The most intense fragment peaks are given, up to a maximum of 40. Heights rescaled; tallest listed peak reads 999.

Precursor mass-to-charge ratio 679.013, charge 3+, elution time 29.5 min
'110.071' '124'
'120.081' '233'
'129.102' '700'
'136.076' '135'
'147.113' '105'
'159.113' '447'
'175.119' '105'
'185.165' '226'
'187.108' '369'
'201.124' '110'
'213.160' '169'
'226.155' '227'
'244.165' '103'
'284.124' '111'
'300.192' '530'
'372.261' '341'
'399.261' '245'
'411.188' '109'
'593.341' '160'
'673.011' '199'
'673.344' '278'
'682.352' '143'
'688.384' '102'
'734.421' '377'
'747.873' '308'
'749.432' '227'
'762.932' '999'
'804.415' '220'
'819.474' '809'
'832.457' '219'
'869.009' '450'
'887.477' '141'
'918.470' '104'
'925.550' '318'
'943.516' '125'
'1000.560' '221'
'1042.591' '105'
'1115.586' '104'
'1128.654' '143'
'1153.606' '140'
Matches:
#1 QADLLMENGDKAGVAALYR	90%
Calculated mass: 2034.0204 Da | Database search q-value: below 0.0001 | Taxon: Akkermansia muciniphila | Neutral mass: 2034.017 Da
Peak identities:
175.119: y1
593.341: y5
749.432: y7
682.352: y13++
747.873: y14++
804.415: y15++
918.470: y17++
411.188: b4-NH3
673.011: precursor-H2O+++
673.344: precursor-NH3+++
136.076: Y immonium
Probably co-isolated: SVIVIGPELKLNQCGLPKK [z=3] - y1 147.113, b2 187.108, b3 300.192, y3 372.261, b4 399.261, y8 887.477, y9 1000.560, y10 1128.654

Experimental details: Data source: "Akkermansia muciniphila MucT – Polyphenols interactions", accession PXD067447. The analysed material came from Akkermansia muciniphila ATCC BAA-835. Conditions of this sample: strain: MucT (ATCC BAA-835); material: cells; medium: basal medium; treatment: vehicle control; time: 21 h. Digestion enzyme: trypsin. Fragmentation by HCD; spectra measured on Orbitrap Exploris 480.